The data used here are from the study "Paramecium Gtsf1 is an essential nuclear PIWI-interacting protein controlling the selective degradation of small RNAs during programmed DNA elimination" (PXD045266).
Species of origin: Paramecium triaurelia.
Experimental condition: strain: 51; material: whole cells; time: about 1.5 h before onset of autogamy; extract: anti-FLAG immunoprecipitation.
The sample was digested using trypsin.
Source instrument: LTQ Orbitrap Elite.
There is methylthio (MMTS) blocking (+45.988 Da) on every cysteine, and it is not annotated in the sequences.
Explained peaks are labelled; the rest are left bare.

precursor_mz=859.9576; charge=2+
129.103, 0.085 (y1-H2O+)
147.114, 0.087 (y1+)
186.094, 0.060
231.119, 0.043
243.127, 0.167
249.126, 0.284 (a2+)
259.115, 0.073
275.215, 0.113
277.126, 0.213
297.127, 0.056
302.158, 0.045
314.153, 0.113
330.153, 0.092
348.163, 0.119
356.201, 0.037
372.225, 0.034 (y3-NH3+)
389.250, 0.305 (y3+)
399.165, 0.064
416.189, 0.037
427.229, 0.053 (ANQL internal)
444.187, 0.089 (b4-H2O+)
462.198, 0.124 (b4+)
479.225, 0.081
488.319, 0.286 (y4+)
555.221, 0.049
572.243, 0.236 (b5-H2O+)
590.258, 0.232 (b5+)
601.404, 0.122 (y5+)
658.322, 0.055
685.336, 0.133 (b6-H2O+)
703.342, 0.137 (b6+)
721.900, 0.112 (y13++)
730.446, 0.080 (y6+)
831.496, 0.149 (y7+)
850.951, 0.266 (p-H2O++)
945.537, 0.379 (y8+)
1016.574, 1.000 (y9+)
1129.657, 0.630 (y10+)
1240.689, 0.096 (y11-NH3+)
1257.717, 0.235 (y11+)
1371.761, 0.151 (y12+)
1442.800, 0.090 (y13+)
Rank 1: EFANQLANTEIVNKK 99%
PTMs: none | Elemental formula: C75H123N21O25 | Theoretical neutral mass: 1717.8999 Da | Explained intensity: 79% | Backbone bonds with an ion: 12 of 14 | Protein match: Uncharacterized protein (PSON_ATCC_30995.1.T0880154, A0A8S1PVU4) | Residues: 311-325 | Specificity: one end was not made by the enzyme | Residues the ladder does not order: E1-F2, N13-K14